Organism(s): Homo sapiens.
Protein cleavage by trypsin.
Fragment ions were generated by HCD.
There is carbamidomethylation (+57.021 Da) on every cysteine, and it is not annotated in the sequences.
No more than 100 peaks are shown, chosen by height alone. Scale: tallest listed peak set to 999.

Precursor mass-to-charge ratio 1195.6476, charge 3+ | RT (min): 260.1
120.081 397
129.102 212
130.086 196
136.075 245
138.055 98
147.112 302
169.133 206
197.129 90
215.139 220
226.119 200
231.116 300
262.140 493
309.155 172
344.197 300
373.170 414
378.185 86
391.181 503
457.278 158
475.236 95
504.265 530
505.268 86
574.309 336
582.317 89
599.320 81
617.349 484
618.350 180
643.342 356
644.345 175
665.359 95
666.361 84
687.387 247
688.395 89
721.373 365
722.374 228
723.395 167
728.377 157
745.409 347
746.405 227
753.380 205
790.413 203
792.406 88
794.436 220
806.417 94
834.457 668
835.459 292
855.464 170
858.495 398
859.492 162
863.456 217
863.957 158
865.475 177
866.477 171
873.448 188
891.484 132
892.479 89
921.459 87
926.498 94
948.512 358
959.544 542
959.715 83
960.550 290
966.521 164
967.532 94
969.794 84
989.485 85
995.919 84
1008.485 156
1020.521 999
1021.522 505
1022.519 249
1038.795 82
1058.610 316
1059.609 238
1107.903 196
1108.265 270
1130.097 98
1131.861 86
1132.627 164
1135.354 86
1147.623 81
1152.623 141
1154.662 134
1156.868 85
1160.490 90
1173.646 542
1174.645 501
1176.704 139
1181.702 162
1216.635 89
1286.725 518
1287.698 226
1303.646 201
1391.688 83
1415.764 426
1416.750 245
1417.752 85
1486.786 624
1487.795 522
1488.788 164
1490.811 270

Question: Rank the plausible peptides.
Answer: VMFPVFLGEPVSPQTLAATLAELDVTLQLLEDK
Estimated confidence: 99%

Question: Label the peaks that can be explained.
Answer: 147.112 -> y1; 262.140 -> y2; 391.181 -> y3; 504.265 -> y4; 617.349 -> y5; 745.409 -> y6; 858.495 -> y7; 959.544 -> y8; 1058.610 -> y9; 1173.646 -> y10; 1286.725 -> y11; 1415.764 -> y12; 1486.786 -> y13; 231.116 -> b2; 378.185 -> b3; 475.236 -> b4; 574.309 -> b5; 721.373 -> b6; 834.457 -> b7; 891.484 -> b8; 1020.521 -> b9; 1216.635 -> b11; 129.102 -> y1-H2O; 130.086 -> y1-NH3; 373.170 -> y3-H2O; 728.377 -> y6-NH3; 1132.627 -> y21-H2O^2; 169.133 -> PV-CO internal; 197.129 -> PV internal; 215.139 -> TL internal; 226.119 -> PQ internal; 344.197 -> FPV internal; 457.278 -> PVFL internal; 643.342 -> PVFLGE internal; 120.081 -> immonium F; 505.268 -> y4+i; 618.350 -> y5+i; 644.345 -> PVFLGE internal+i; 722.374 -> b6+i; 835.459 -> b7+i; 859.492 -> y7+i; 892.479 -> b8+i; 960.550 -> y8+i; 1021.522 -> b9+i; 1022.519 -> b9+2i; 1059.609 -> y9+i; 1174.645 -> y10+i; 1487.795 -> y13+i; 1488.788 -> y13+2i

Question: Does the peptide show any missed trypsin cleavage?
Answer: No site was missed.

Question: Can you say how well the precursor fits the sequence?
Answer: The calculated m/z equals 1195.6439; accordingly, the error equals +3.1 ppm.

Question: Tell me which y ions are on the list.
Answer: y1, y2, y3, y4, y5, y6, y7, y8, y9, y10, y11, y12 and y13.